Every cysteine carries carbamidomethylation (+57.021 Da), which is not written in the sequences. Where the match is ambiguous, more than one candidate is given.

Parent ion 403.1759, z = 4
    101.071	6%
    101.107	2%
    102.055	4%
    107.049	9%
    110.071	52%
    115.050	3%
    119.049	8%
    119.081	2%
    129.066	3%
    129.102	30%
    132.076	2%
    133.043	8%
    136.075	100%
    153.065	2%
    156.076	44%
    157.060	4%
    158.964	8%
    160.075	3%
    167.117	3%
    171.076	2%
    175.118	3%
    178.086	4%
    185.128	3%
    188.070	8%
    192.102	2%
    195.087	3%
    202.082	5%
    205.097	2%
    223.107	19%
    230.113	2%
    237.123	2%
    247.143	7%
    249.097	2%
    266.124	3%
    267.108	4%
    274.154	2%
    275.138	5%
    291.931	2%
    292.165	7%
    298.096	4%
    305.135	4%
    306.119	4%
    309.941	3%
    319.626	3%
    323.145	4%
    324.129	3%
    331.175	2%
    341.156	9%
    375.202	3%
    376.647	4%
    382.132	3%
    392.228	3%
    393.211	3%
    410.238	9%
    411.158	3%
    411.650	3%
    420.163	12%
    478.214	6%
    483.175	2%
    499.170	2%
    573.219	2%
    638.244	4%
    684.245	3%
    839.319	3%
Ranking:
1. KYTQSYSNCHGQH: very high
PTMs: only the fixed ones; Intensity explained: 65%; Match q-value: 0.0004; Measured neutral mass: 1608.674 Da; Order not shown by the fragments: K1-Y2, Q4-Y6, G11-Q12
Fragment annotation: 156.076 y(1), 341.156 y(3), 478.214 y(4), 160.075 y(4)+++, 638.244 y(5), 319.626 y(5)++, 376.647 y(6)++, 839.319 y(7), 420.163 y(7)++, 292.165 b(2), 393.211 b(3), 266.124 y(2)-H2O, 267.108 y(2)-NH3, 323.145 y(3)-H2O, 324.129 y(3)-NH3, 411.158 y(7)-H2O++, 411.650 y(7)-NH3++, 274.154 b(2)-H2O, 275.138 b(2)-NH3, 375.202 b(3)-H2O, 101.107 a(1), 195.087 int HG, 202.082 int SN, 230.113 int TQ, 298.096 int CH, 483.175 int CHGQ, 499.170 int SNCH, 101.071 imm(Q), 110.071 imm(H), 133.043 imm(C(cam)), 136.075 imm(Y)

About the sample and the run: Species sampled: Rattus norvegicus. Experimental condition: method: nanoLC-MS/MS, data-dependent acquisition, label-free. Digestion protease: trypsin.